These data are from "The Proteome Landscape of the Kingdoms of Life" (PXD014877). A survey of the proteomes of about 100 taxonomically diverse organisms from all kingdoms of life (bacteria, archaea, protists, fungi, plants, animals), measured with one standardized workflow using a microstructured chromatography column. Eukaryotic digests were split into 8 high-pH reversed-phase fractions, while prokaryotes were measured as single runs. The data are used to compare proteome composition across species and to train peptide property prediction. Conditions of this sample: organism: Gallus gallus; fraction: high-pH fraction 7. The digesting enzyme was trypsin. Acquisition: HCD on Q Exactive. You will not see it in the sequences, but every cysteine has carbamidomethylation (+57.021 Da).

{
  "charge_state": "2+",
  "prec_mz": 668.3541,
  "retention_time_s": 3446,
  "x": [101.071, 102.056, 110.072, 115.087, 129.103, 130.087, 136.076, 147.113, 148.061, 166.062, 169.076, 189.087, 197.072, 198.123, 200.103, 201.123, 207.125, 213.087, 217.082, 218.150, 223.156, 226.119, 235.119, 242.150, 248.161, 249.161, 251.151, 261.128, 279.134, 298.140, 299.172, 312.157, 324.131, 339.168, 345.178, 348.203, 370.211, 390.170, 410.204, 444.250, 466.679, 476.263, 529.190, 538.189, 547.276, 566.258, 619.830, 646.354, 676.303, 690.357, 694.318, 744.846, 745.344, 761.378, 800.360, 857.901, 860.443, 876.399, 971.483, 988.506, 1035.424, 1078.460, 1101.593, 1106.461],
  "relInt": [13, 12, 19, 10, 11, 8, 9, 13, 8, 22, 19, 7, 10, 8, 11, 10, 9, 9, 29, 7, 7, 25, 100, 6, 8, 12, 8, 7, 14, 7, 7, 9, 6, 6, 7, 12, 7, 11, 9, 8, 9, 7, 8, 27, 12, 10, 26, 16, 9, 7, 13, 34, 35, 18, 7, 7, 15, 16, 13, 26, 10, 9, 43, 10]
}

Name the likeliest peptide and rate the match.
PHIQVDVGGGQTK
Confidence in the match: 99%

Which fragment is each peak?
235.119 b2, 1101.593 y11, 988.506 y10, 619.830 y12^2, 110.072 immonium H, 761.378 y8, 646.354 y7, 860.443 y9, 101.071 immonium Q, 971.483 y10-NH3, 147.113 y1, 348.203 b3, 129.103 y1-H2O, 207.125 a2, 248.161 y2, 130.087 y1-NH3, 690.357 b6, 476.263 b4